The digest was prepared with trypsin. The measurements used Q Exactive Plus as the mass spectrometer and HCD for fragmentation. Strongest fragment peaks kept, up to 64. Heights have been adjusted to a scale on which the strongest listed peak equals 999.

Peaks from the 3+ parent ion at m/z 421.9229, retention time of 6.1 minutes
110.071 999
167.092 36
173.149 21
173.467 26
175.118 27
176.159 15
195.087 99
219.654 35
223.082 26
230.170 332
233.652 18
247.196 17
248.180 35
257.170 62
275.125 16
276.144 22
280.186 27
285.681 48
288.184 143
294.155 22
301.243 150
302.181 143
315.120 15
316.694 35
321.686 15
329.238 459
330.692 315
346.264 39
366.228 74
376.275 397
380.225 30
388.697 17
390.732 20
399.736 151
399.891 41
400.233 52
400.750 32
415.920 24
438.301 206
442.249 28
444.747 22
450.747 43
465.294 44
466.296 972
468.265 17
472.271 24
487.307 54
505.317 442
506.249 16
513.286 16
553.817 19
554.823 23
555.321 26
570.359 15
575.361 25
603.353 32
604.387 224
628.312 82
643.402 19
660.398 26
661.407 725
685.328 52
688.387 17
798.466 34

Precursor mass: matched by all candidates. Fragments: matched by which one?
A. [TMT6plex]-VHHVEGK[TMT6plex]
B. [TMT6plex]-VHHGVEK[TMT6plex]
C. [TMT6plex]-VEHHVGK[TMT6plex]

B ([TMT6plex]-VHHGVEK[TMT6plex]). How many b and y ions does each candidate match? 11 for A, 15 for B and 4 for C.

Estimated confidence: firm, 99%
Fragment annotation:
imm(H)	110.071
HG-CO internal	167.092
HG internal	195.087
cleaved tag	230.170
b2++	233.652
HH internal	275.125
HGV internal	294.155
a1+	301.243
b3++	302.181
b4-H2O++	321.686
b1+	329.238
b4++	330.692
y1+	376.275
b5++	380.225
y5-H2O++	390.732
y5++	399.736
parent-H2O+++	415.920
a2+	438.301
b6++	444.747
b2+	466.296
y6++	468.265
y2-H2O+	487.307
y2+	505.317
a3+	575.361
b3+	603.353
y3+	604.387
y4-H2O+	643.402
y4+	661.407
y5+	798.466